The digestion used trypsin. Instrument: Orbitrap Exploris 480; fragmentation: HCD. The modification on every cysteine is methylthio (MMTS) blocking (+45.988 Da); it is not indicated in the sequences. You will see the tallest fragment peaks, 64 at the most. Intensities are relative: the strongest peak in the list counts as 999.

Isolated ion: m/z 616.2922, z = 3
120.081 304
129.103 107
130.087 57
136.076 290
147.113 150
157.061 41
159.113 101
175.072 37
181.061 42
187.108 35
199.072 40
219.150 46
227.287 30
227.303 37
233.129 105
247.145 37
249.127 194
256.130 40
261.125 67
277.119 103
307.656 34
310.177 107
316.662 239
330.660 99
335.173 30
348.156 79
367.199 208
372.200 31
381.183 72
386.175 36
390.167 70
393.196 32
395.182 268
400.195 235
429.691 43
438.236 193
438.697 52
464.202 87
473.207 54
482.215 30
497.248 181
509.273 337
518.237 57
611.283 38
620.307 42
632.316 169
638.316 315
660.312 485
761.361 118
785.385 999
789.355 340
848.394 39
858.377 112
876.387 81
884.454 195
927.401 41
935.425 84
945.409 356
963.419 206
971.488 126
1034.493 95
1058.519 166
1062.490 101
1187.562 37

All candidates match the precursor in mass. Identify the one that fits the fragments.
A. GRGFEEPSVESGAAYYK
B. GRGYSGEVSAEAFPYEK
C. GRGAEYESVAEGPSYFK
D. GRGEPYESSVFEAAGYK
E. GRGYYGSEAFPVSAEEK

D: GRGEPYESSVFEAAGYK.

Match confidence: confident
Ion assignments:
785.385  y7
660.312  b6
945.409  b9-H2O
789.355  b7
509.273  y5
638.316  y6
120.081  immonium F
136.076  immonium Y
395.182  b7^2+
400.195  b4
367.199  y3
963.419  b9
884.454  y8
249.127  b5^2+
438.236  y4
497.248  b5
632.316  a6
1058.519  y10
147.113  y1
971.488  y9
761.361  a7
858.377  b8-H2O
129.103  y1-H2O
310.177  y2
233.129  PY-CO internal
277.119  FE internal
159.113  SV-CO internal
1062.490  b10
330.660  b6^2+
1034.493  a10
935.425  a9
876.387  b8
348.156  FEA internal
390.167  EPY internal
261.125  PY internal
130.087  y1-NH3
473.207  b9-H2O^2+
438.697  b8^2+
219.150  VF-CO internal
429.691  b8-H2O^2+
620.307  y6-H2O
157.061  SS-H2O internal
848.394  a8
175.072  SS internal
1187.562  y11
247.145  VF internal
386.175  b7-H2O^2+
187.108  SV internal
393.196  y7^2+
372.200  a4
482.215  b9^2+